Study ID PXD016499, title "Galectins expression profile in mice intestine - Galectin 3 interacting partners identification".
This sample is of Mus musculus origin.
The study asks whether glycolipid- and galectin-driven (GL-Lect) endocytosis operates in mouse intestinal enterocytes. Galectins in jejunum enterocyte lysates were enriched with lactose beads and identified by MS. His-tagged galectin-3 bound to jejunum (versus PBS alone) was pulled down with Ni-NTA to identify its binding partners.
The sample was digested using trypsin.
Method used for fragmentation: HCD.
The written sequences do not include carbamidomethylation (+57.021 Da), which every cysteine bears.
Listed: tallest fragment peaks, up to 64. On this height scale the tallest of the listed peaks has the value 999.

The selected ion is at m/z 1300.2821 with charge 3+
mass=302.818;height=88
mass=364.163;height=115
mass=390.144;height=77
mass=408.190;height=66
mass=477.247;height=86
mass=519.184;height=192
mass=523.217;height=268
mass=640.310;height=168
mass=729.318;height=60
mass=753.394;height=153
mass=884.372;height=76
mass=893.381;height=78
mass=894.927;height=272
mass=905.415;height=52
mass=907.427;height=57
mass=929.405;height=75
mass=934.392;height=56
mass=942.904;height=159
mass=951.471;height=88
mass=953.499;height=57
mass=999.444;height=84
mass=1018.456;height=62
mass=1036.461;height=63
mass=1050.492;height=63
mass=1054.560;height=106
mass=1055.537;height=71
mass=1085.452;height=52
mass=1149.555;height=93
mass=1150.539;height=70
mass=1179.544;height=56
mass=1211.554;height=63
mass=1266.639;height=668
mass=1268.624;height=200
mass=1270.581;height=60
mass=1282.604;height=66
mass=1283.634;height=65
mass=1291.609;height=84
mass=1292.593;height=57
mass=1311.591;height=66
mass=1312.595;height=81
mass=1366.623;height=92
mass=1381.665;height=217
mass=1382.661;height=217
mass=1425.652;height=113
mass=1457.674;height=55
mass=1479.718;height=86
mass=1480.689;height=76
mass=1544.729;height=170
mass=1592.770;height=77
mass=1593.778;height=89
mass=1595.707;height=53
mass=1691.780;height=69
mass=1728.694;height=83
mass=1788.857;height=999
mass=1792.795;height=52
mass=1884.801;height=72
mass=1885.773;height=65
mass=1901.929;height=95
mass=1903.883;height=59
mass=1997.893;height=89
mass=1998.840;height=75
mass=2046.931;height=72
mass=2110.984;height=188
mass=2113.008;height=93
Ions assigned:
- 1788.857: y15
- 1266.639: y11
- 894.927: y15 2+
- 523.217: internal-PFYD
- 1381.665: y12
- 1382.661: y12 iso1
- 519.184: b4
- 2110.984: b19
- 1544.729: y13
- 640.310: y5
- 942.904: b17 2+
- 753.394: y6
- 364.163: y3
- 1054.560: y9
- 1901.929: y16
- 1997.893: b18
- 951.471: y16 2+
- 477.247: y4
- 999.444: b18 2+
- 1728.694: b15
- 893.381: b16 2+
- 390.144: b3
- 884.372: b16-H2O 2+
- 1884.801: b17
- 1691.780: y14
- 408.190: internal-PFY
- 1050.492: b9
- 729.318: b6
- 953.499: y8
- 1292.593: b11-H2O
- 934.392: b17-NH3 2+
- 1179.544: b10
Proposed sequence: NM(ox)QEPIALHEMDTSN(deam)GVLLPFYDPDTSIIYLCGK (90%)
Modified residues: oxidation on M2 and deamidation on N15; Chemical formula: C172H264N40O57S3; Intensity explained: 68%; Bonds covered: 20 of 33; Source protein: Coronin-1C (Coro1c, Q9WUM4); Taxon: Mus musculus; Neutral mass: 3897.824 Da